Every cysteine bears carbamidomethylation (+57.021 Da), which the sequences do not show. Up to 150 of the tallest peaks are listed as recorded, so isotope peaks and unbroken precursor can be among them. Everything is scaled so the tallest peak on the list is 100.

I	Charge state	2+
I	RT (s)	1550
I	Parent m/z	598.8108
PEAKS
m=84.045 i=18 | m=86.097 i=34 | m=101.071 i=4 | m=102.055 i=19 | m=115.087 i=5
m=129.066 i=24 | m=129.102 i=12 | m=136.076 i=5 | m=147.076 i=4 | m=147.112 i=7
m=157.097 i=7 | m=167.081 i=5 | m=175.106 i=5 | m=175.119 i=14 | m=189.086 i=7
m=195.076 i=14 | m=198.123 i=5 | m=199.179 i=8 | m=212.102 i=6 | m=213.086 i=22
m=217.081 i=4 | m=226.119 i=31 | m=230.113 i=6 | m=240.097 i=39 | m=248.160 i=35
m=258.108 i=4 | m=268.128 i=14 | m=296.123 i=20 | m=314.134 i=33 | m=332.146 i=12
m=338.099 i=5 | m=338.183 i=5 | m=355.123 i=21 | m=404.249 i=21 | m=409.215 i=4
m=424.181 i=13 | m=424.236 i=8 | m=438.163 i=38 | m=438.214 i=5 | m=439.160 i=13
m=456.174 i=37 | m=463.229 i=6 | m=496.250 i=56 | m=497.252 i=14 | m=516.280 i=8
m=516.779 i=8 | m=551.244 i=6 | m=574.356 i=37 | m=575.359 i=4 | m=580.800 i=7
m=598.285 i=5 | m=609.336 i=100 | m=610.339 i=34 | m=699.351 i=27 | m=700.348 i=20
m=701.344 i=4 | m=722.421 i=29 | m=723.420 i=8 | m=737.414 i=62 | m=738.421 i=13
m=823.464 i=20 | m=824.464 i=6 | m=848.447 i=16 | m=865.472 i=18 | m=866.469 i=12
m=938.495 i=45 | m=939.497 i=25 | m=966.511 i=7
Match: (ac)-STTQYGIGVTK [near certain]
Modified residues: acetylation on the N-terminus
Formula: C52H85N13O19
Precursor mass error: -1.2 ppm
Matched intensity: 33%
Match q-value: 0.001
Protein match: Hyaluronan/mRNA-binding protein domain-containing protein (NEZAVI_LOCUS3838, A0A9P0E978)
Location: 2-12
Measured neutral mass: 1195.607 Da
Residues the ladder does not order: S1-T2, G6-I7, G8-V9
Interpreted peaks: 147.112 y1, 248.160 y2, 404.249 y4, 574.356 y6, 737.414 y7, 865.472 y8, 966.511 y9, 332.146 b3, 129.102 y1-H2O, 848.447 y8-NH3, 424.236 y8-H2O 2+, 213.086 b2-H2O, 314.134 b3-H2O, 102.055 a1, 84.045 immonium Q-NH3, 86.097 immonium L/I, 101.071 immonium Q, 136.076 immonium Y, 575.359 y6 iso1, 738.421 y7 iso1, 866.469 y8 iso1

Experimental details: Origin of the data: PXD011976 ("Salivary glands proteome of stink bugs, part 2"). Organism of origin: Nezara viridula. Sample details: material: salivary glands; sex and stage: mature female; extract: soluble protein extract, trypsin digest. Digest: trypsin. Data acquired on Q Exactive Plus.